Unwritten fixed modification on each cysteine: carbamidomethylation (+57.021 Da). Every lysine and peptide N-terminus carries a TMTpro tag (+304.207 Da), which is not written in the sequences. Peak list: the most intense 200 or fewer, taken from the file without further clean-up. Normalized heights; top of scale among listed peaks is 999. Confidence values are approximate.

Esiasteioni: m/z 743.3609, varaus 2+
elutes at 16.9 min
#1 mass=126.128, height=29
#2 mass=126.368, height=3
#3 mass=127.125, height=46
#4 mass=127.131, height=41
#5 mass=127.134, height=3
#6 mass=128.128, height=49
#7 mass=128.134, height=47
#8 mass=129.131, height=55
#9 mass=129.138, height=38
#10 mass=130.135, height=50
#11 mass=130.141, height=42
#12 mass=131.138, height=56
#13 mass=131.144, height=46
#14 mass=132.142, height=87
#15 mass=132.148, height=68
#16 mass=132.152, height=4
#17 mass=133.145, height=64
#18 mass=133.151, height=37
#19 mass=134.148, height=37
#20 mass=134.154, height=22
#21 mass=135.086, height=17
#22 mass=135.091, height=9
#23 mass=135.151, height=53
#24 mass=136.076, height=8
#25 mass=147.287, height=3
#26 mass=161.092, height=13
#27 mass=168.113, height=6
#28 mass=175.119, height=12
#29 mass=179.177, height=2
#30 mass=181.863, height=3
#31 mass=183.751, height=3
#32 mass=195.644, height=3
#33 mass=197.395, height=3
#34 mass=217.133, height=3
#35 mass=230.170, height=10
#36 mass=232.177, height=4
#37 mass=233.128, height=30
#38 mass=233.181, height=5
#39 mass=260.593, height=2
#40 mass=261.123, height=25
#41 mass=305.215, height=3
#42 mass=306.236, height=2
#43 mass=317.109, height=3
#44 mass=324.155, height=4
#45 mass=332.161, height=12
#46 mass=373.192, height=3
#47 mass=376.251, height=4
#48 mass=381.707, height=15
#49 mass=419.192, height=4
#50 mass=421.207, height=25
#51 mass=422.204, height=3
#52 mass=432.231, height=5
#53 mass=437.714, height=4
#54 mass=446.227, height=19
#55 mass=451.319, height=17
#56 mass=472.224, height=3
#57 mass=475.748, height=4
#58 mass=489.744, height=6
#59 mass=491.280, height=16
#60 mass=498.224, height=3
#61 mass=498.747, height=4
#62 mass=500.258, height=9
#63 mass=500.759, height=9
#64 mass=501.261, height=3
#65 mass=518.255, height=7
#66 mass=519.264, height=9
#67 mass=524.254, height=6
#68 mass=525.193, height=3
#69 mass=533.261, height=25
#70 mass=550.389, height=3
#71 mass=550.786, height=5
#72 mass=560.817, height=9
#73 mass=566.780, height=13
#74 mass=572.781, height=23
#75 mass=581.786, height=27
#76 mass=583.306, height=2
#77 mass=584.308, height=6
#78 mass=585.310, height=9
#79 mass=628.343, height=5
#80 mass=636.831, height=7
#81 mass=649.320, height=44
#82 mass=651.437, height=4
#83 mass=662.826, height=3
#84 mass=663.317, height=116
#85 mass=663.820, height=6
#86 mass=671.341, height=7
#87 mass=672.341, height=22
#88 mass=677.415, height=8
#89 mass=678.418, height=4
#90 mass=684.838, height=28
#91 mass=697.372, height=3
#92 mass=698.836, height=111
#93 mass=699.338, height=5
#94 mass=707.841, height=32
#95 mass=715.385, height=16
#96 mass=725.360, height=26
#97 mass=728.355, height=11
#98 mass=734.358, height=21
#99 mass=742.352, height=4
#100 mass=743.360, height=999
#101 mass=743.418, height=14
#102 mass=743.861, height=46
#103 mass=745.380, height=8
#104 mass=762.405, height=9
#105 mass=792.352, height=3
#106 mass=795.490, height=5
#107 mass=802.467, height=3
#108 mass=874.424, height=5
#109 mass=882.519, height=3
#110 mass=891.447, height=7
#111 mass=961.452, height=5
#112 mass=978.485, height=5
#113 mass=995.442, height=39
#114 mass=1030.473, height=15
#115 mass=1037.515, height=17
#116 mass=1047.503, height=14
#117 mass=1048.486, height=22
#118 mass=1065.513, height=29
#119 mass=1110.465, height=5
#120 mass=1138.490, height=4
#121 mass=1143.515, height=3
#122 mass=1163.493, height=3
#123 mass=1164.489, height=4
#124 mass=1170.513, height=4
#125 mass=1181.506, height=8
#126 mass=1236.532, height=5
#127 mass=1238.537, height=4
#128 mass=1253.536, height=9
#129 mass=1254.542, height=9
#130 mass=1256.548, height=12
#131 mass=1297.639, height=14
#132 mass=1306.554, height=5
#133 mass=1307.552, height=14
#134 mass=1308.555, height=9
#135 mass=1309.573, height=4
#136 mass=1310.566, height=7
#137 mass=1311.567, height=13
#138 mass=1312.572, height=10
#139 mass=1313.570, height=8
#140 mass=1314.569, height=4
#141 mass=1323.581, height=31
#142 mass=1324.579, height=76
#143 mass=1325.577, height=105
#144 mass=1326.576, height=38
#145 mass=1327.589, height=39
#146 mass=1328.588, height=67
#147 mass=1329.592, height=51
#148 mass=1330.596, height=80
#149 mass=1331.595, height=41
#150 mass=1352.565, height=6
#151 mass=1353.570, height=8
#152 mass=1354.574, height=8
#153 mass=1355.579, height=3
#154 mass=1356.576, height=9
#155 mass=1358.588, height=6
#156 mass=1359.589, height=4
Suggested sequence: ADRDESSPYAA (prob. 0.99)
PTMs: only the fixed ones
Monoisotopic mass: 1484.7068 Da
Precursor error: +0.3 ppm
Intensity explained: 67%
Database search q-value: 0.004
Protein: Small ribosomal subunit protein uS11 (Rps14, P62264)
Neutral mass: 1484.707 Da
Termini: one end was not made by the enzyme
Residues whose order the peaks leave open: R3-D4
Peak annotations:
y2	161.092
y3	324.155
y4	421.207
y9	995.442
y9^2+	498.224
y10	1110.465
b1	376.251
b2	491.280
b4	762.405
b5	891.447
b5^2+	446.227
b6	978.485
b6^2+	489.744
b7	1065.513
b7^2+	533.261
b8^2+	581.786
b9^2+	663.317
b10^2+	698.836
b4-NH3	745.380
b5-NH3	874.424
b5-NH3^2+	437.714
b6-NH3	961.452
b7-H2O	1047.503
b7-NH3	1048.486
b7-H2O^2+	524.254
b8-H2O^2+	572.781
a7	1037.515
precursor-H2O^2+	734.358
precursor^2+	743.360
PYA internal	332.161
SPYA internal	419.192
imm. Y	136.076
cleaved tag	305.215
reporter	126.128
reporter	127.125
reporter	127.131
reporter	127.134
reporter	128.128
reporter	128.134
reporter	129.131
reporter	129.138
reporter	130.135
reporter	130.141
reporter	131.138
reporter	131.144
reporter	132.142
reporter	132.148
reporter	132.152
reporter	133.145
reporter	133.151
reporter	134.148
reporter	134.154
reporter	135.151
b9^2+ 13C	663.820
b10^2+ 13C	699.338
precursor^2+ 13C	743.861

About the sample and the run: The sample analysed here came from Mus musculus. Conditions of this sample: extract: streptavidin-enriched biotinylated proteins; fraction: fraction 1. The sample was digested using trypsin. The fragments were produced by HCD.